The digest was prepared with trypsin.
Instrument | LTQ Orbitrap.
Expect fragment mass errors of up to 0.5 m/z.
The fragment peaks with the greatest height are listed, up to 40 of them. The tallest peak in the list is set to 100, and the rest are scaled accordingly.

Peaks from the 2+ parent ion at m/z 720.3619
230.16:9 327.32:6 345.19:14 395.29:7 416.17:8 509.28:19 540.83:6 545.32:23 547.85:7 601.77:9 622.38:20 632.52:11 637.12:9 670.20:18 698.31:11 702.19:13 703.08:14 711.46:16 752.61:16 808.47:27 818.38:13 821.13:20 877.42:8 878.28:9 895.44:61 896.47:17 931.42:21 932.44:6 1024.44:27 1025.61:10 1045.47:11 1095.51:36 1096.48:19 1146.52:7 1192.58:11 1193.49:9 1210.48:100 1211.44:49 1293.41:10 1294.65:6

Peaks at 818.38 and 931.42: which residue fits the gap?
The interval measures 113.04 and matches leucine or isoleucine (L/I), residue mass 113.08.

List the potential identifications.
TKDAESWLNTFK, very strong

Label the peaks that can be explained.
b2 (230.16), b3-H2O (327.32), b3 (345.19), y3 (395.29), b4 (416.17), y4 (509.28), b5 (545.32), y5 (622.38), precursor-H2O(2+) (711.46), y6 (808.47), b7 (818.38), y7-H2O (877.42), y7 (895.44), y7 M+1 (896.47), b8 (931.42), b8 M+1 (932.44), y8 (1024.44), y8 M+1 (1025.61), b9 (1045.47), y9 (1095.51), y9 M+1 (1096.48), b10 (1146.52), y10-H2O (1192.58), y10-H2O M+1 (1193.49), y10 (1210.48), y10 M+1 (1211.44)

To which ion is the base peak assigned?
Assignment for m/z 1210.48: y10, i.e. the last 10 residues (DAESWLNTFK), charge 1+.

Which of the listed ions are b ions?
b2, b3, b4, b5, b7, b8, b9 and b10.

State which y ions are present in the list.
y3, y4, y5, y6, y7, y8, y9 and y10.

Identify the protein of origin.
Clu domain-containing protein (OsJ_08153, B9F2D5), residues 1215 to 1226; the same sequence is also encoded elsewhere (other genes: 1).